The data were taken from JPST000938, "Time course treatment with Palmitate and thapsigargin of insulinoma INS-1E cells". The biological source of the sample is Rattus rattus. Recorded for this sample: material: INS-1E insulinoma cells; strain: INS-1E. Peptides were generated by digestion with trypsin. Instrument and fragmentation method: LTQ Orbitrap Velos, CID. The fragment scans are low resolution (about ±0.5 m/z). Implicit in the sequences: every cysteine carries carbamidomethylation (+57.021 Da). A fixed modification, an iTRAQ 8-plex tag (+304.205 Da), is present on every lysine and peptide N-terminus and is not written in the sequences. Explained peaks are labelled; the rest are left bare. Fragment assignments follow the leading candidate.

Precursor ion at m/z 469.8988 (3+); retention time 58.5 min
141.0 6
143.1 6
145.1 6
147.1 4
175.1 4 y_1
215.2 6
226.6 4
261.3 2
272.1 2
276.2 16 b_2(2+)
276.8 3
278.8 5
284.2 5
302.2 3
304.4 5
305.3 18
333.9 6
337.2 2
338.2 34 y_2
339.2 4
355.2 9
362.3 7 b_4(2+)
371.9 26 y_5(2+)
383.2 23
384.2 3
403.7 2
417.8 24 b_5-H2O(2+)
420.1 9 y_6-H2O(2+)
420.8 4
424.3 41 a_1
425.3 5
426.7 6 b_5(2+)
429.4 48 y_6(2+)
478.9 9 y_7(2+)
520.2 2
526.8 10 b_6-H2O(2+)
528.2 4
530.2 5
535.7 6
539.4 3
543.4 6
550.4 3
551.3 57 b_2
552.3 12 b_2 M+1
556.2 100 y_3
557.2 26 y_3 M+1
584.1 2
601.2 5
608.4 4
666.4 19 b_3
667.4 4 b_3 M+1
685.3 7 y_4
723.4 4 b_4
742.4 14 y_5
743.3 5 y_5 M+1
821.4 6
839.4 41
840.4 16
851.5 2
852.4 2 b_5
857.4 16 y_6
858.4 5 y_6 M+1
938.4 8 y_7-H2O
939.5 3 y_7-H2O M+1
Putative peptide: FVDGEW(diox)YR
Confidence: probable
Modifications: dioxidation on W6 | Calculated monoisotopic mass: 1406.6773 Da | Error: -2.0 ppm | Explained intensity: 68% | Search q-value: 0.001 | Protein match: Staphylococcal nuclease domain-containing protein 1 (Snd1, Q66X93) | Residues: 739-746 | Measured neutral mass: 1406.675 Da | Order not shown by the fragments: none